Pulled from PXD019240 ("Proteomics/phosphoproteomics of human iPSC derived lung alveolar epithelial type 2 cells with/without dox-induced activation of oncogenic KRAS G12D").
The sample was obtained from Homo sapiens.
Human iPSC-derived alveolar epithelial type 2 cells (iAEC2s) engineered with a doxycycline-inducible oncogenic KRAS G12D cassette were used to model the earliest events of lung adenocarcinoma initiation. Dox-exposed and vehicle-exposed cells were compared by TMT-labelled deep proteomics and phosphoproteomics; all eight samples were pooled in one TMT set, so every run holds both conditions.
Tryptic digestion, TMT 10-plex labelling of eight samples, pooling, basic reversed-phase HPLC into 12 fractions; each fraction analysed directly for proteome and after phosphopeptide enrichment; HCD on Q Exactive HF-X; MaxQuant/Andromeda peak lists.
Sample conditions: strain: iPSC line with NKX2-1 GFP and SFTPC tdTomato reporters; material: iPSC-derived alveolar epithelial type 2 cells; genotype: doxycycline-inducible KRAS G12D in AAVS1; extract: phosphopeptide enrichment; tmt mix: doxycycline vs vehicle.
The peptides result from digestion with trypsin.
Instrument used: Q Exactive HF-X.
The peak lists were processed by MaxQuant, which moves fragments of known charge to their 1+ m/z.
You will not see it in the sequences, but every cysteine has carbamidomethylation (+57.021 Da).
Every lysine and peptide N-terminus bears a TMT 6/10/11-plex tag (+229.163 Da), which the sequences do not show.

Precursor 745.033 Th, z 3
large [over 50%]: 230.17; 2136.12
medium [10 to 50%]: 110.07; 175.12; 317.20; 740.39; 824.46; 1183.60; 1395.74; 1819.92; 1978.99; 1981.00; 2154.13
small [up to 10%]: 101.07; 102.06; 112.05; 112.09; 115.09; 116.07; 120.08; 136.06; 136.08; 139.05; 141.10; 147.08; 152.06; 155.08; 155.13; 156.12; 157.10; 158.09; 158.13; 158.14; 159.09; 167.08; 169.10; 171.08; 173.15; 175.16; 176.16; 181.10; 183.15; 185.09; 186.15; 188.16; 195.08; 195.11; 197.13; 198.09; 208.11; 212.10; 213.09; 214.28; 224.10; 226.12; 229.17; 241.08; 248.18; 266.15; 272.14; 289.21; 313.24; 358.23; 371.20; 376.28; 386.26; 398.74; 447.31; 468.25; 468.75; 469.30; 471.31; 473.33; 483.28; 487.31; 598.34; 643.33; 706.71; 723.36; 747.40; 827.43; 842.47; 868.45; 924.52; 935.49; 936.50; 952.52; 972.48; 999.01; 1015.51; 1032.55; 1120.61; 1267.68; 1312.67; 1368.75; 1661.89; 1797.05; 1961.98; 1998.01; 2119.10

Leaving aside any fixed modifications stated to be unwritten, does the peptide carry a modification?
Yes, phosphorylation on S3.

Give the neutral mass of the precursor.
2232.077 Da, the result of (m/z minus 1.00728) times 3.

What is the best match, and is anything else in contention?
  SPS(+79.97)QGRQPAFQPPAWNR - 90%
  S(+79.97)PSQGRQPAFQPPAWNR - 10%
Too few site-determining ions to place the modification firmly.

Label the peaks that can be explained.
Q immonium (101.07); R-NH3 immonium (112.09); F immonium (120.08); y1-NH3 (158.09); W immonium (159.09); y1 (175.12); tag ion (230.17); internal PPA (266.15); y2-NH3 (272.14); a1 (289.21); b1 (317.20); a2 (386.26); b3-H3PO4 (483.28); y5 (643.33); y6-NH3 (723.36); y6 (740.39); b6-H3PO4 (824.46); y7 (868.45); b7-H3PO4 (952.52); y8 (1015.51); b9-H3PO4 (1120.61); y10 (1183.60); b10-H3PO4 (1267.68); b11-H3PO4 (1395.74)

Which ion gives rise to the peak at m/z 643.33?
Identity of m/z 643.33: y5 - the last 5 residues (PAWNR), charge 1+.

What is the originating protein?
Bridge-like lipid transfer protein family member 3A (BLTP3A, Q6BDS2), residues 444 to 460.